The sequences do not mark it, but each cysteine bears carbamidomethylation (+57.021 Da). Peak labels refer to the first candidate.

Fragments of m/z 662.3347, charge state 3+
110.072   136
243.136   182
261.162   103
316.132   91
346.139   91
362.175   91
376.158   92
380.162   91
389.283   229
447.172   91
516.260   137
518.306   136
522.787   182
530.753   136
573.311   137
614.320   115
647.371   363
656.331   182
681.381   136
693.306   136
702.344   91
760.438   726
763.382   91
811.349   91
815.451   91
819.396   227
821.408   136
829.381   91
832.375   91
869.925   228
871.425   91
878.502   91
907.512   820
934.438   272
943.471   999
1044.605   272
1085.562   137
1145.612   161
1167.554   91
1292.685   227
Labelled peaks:
110.072,immonium H
447.172,internal TSEE
522.787,y8++
573.311,y9++
656.331,precursor-H2O+++
693.306,b6
760.438,y6
819.396,y13++
869.925,y14++
907.512,y7
943.471,y15++
1145.612,y9
1292.685,y10
Ranked matches:
1. (me2)-AFTSEEFTHFLEELTK(me2) - 0.90
Modified residues: dimethylation on the N-terminus and dimethylation on K16
Monoisotopic mass: 1983.9830 Da
Intensity explained: 54%
Cleavages seen: 8 of 15
Protein match: Enolase (eno, P0A6Q1)
Protein's organism: Escherichia coli
Neutral mass: 1983.982 Da

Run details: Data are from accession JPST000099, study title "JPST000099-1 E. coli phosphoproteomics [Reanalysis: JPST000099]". Source organism: Escherichia coli. The sample: extract: phosphopeptide enrichment. Proteolysis: trypsin. Run on TripleTOF 5600.